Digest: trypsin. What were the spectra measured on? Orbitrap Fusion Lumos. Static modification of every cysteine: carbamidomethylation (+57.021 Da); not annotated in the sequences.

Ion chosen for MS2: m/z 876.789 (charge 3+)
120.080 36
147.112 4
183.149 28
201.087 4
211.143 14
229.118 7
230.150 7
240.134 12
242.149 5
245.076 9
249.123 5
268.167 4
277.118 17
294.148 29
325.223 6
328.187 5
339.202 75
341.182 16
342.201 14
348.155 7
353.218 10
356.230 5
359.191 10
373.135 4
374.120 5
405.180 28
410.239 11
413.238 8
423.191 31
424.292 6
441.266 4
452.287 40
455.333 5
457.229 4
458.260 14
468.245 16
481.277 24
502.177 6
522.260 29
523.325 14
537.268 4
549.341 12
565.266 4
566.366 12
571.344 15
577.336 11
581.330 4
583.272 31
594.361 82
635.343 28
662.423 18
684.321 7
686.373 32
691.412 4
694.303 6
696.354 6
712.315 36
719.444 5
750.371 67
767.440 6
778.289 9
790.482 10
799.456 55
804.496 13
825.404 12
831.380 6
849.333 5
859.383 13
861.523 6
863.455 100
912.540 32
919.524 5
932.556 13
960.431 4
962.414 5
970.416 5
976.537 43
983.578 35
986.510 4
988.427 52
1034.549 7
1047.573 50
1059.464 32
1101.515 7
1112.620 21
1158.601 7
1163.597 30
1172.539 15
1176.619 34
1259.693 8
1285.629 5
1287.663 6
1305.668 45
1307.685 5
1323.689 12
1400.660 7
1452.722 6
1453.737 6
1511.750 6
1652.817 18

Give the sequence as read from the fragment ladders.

The uncharged mass of the precursor at m/z 876.789 (3+) is 2627.345 Da.

From a start of water plus a proton (19.018), the y ions read from the C-terminal end:
y1 147.112: +128.094 = K
y2 294.148: +147.036 = M(+15.99)
y3 423.191: +129.043 = E
y4 522.260: +99.069 = V
y5 635.343: +113.083 = L/I
y6 750.371: +115.028 = D
y7 863.455: +113.084 = L/I
y8 976.537: +113.082 = L/I
y9 1047.573: +71.036 = A
y11 1323.689: +276.116 = a gap consistent with E + F
How far from the last y ion to MH+? 1304.66 = a gap (residues unknown)

With a proton (1.007) as the starting point, the b ladder from the N-terminus reads:
b? 240.134: +239.127 = a gap (residues unknown)
b? 353.218: +113.084 = L/I
b? 481.277: +128.059 = Q
b? 594.361: +113.084 = L/I
b? 691.412: +97.051 = P
b? 804.496: +113.084 = L/I
b? 861.523: +57.027 = G
b? 932.556: +71.033 = A
b? 1176.619: +244.063 = a gap consistent with D + E
b? 1305.668: +129.049 = E
b? 1652.817: +347.149 = a gap (residues unknown)

Partial sequence: {239.127}LQLPLGA{244.063}E{276.116}ALLDLVEM[+15.9949]K. L = Leu or Ile.

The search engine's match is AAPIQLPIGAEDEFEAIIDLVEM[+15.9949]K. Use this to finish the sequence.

Gap 239.127 -> AAP (239.127)
Gap 244.063 -> ED (244.070)
Gap 276.116 -> FE (276.111)
Total: 2627.340 Da calculated, 2627.345 Da from the precursor.

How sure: 99%
Ion assignments:
| m/z | ion |
|---|---|
| 120.080 | F immonium |
| 147.112 | y1 |
| 183.149 | internal-PI-CO |
| 201.087 | internal-AE |
| 211.143 | internal-PI |
| 229.118 | internal-ID |
| 230.150 | y2-CH4SO |
| 240.134 | b3 |
| 242.149 | internal-IQ |
| 245.076 | internal-ED |
| 268.167 | internal-PIG |
| 277.118 | y2-NH3 |
| 294.148 | y2 |
| 325.223 | a4 |
| 328.187 | internal-DLV |
| 339.202 | internal-PIQ |
| 342.201 | internal-IID |
| 348.155 | internal-FEA |
| 353.218 | b4 |
| 359.191 | y3-CH4SO |
| 373.135 | internal-GAED |
| 374.120 | internal-EDE |
| 405.180 | y3-H2O |
| 410.239 | internal-APIQ |
| 413.238 | internal-AIID |
| 423.191 | y3 |
| 452.287 | internal-PIQL |
| 457.229 | internal-DLVE |
| 458.260 | y4-CH4SO |
| 468.245 | internal-PIGAE |
| 481.277 | b5 |
| 522.260 | y4 |
| 549.341 | internal-PIQLP |
| 566.366 | a6 |
| 571.344 | y5-CH4SO |
| 577.336 | b6-NH3 |
| 583.272 | internal-PIGAED |
| 594.361 | b6 |
| 635.343 | y5 |
| 662.423 | internal-PIQLPI |
| 686.373 | y6-CH4SO |
| 691.412 | b7 |
| 750.371 | y6 |
| 799.456 | y7-CH4SO |
| 804.496 | b8 |
| 861.523 | b9 |
| 863.455 | y7 |
| 912.540 | y8-CH4SO |
| 932.556 | b10 |
| 976.537 | y8 |
| 983.578 | y9-CH4SO |
| 1047.573 | y9 |
| 1112.620 | y10-CH4SO |
| 1176.619 | b12 |
| 1259.693 | y11-CH4SO |
| 1287.663 | b13-H2O |
| 1305.668 | b13 |
| 1323.689 | y11 |
| 1652.817 | b16 |